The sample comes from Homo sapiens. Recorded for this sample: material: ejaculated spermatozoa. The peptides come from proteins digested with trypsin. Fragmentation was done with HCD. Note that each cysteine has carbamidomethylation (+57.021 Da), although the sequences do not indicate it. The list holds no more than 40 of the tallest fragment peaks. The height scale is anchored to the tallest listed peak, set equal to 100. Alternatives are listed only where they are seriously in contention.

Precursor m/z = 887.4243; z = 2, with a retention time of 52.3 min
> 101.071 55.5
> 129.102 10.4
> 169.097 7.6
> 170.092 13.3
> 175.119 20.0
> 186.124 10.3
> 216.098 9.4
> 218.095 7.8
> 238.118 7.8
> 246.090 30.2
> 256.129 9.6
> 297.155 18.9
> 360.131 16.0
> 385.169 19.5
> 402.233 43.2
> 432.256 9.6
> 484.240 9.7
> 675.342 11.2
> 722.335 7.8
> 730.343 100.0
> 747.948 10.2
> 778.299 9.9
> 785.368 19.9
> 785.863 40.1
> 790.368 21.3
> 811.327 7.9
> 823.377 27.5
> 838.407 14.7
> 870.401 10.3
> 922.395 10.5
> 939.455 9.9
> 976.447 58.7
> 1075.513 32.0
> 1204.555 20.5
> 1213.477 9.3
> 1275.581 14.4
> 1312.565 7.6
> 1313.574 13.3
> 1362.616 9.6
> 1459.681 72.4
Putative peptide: VSQPSAEVWN(+0.98)ENKER (confidence 90%) / VSQPSAEVWNEN(+0.98)KER (confidence 5%)
Same sequence; the site is what is uncertain.
Calculated monoisotopic mass: 1772.8329 Da
Mass error: +0.6 ppm
Explained intensity: 66%
Organism: Homo sapiens
Residues whose order the peaks leave open: V1-Q3, S5-A6, E11-N12, K13-E14
Fragment matches for the first candidate:
> 101.071 55.5 imm Q
> 129.102 10.4 unassigned
> 169.097 7.6 b2-H2O
> 170.092 13.3 unassigned
> 175.119 20.0 y1
> 186.124 10.3 unassigned
> 216.098 9.4 int(SQ)
> 218.095 7.8 unassigned
> 238.118 7.8 int(PSA-H2O)
> 246.090 30.2 unassigned
> 256.129 9.6 int(PSA)
> 297.155 18.9 b3-H2O
> 360.131 16.0 unassigned
> 385.169 19.5 int(PSAE)
> 402.233 43.2 unassigned
> 432.256 9.6 y3
> 484.240 9.7 int(PSAEV)
> 675.342 11.2 y5
> 722.335 7.8 unassigned
> 730.343 100.0 y12(2+)
> 747.948 10.2 unassigned
> 778.299 9.9 unassigned
> 785.368 19.9 y13-H2O(2+)
> 785.863 40.1 y13-NH3(2+)
> 790.368 21.3 y6
> 811.327 7.9 unassigned
> 823.377 27.5 unassigned
> 838.407 14.7 unassigned
> 870.401 10.3 unassigned
> 922.395 10.5 unassigned
> 939.455 9.9 unassigned
> 976.447 58.7 y7
> 1075.513 32.0 y8
> 1204.555 20.5 y9
> 1213.477 9.3 unassigned
> 1275.581 14.4 unassigned
> 1312.565 7.6 unassigned
> 1313.574 13.3 unassigned
> 1362.616 9.6 y11
> 1459.681 72.4 y12